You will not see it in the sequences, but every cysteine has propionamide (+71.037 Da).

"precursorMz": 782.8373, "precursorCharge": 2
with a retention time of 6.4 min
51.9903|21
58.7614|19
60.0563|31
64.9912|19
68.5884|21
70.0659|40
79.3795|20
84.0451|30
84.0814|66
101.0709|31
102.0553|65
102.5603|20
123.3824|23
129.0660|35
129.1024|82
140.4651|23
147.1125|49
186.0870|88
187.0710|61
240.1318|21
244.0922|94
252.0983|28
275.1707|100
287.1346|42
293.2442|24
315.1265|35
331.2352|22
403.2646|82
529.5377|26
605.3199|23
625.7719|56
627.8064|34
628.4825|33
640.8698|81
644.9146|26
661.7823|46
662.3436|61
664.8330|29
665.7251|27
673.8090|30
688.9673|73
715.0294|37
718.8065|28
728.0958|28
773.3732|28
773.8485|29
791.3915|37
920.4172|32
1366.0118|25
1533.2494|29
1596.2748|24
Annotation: y_3 (275.17) | internal GGE (244.09) | b_3 (186.09) | y_1-H2O (129.10) | y_4 (403.26) | K-NH3 immonium (84.08) | E immonium (102.06) | y_7 (662.34) | y_13 2+ (625.77) | y_1 (147.11) | a_4 (287.13) | y_8 (791.39) | b_4 (315.13) | b_2 (129.07) | y_9 (920.42) | a_2 (101.07) | E-H2O immonium (84.05) | parent-H2O 2+ (773.85) | y_8-H2O (773.37) | y_15 2+ (718.81) | y_6 (605.32)
Rank 1: AGGEGGSEEEGSDKGAK (confidence 99%)
Modifications: none | Precursor error: -3.1 ppm | Explained intensity: 54% | Bond coverage: 10 of 16 | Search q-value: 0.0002 | Species: Homo sapiens | Measured neutral mass: 1563.660 Da

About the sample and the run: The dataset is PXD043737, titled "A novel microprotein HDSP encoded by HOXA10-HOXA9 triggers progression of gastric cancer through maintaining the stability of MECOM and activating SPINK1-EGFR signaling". The material is from Homo sapiens. Digestion protease: trypsin. Precursors were fragmented using HCD; instrument: Q Exactive HF.